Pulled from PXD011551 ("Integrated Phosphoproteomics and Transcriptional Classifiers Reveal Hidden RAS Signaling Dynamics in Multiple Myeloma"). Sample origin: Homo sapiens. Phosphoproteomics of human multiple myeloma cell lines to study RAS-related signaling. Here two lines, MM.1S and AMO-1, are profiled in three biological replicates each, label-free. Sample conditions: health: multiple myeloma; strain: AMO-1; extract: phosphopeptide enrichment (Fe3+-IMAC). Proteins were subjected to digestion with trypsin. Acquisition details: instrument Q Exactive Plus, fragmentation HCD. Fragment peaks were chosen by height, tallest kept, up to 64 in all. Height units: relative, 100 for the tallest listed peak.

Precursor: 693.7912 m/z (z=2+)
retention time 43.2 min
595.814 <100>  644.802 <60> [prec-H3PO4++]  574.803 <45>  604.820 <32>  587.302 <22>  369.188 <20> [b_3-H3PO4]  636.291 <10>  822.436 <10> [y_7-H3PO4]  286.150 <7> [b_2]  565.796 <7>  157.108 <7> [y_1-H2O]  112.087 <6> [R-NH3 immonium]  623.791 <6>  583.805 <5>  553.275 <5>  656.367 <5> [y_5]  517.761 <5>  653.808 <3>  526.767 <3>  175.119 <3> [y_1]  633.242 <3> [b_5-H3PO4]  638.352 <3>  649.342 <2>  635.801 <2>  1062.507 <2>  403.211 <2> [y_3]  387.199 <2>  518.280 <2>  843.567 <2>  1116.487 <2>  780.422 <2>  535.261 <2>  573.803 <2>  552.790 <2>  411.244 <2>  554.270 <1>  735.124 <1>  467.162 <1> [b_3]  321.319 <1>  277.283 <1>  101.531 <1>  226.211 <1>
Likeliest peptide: RET[Phospho]PS[Phospho]PRPMR - very high
Modified residues: phosphorylation on T3 and phosphorylation on S5; Calculated mass: 1385.5676 Da; Precursor mass error: +0.2 ppm; Backbone bonds with an ion: 5 of 9; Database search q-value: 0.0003; From protein: Serine/arginine repetitive matrix protein 2 (SRRM2, Q9UQ35); Observed mass: 1385.568 Da; Order taken from the database: R1-E2, P4-S5, P6-R7, P8-M9